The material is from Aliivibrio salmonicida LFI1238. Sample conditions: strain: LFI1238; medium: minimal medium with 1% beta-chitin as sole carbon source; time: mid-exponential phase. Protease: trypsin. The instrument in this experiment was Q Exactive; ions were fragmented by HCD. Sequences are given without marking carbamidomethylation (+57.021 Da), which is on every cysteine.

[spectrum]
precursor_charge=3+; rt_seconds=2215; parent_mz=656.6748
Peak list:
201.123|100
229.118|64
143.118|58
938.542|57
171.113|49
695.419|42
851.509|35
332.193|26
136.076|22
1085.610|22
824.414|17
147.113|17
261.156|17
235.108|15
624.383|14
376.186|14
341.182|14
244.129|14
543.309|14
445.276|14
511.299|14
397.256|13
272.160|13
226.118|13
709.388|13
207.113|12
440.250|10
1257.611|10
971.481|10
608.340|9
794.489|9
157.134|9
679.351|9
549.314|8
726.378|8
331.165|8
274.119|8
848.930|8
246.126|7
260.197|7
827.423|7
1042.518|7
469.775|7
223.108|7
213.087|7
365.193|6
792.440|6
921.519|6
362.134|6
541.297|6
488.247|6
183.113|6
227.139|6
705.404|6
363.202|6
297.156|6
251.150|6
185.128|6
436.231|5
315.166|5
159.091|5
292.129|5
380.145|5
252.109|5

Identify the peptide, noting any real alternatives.
AVTPDKVSQAFDTYIANK (confident, 99%)

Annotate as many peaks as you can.
immonium Y	136.076
a2	143.118
y1	147.113
b2	171.113
y2-17	244.129
y2	261.156
b3	272.160
y3-17	315.166
y3	332.193
int(PDK)	341.182
int(DTY-18)	362.134
int(DTY)	380.145
int(PDKV)	440.250
y4	445.276
y5	608.340
y6	709.388
y7	824.414
y15(2+)	848.930
y8	971.481
y9	1042.518
y11	1257.611

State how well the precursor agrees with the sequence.
Error in ppm: +1.3 (calculated m/z 656.6739).

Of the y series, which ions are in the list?
y1, y2, y3, y4, y5, y6, y7, y8, y9, y11 and y15.

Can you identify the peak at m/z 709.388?
The m/z 709.388 peak is y6, meaning the last 6 residues (TYIANK), charge 1+.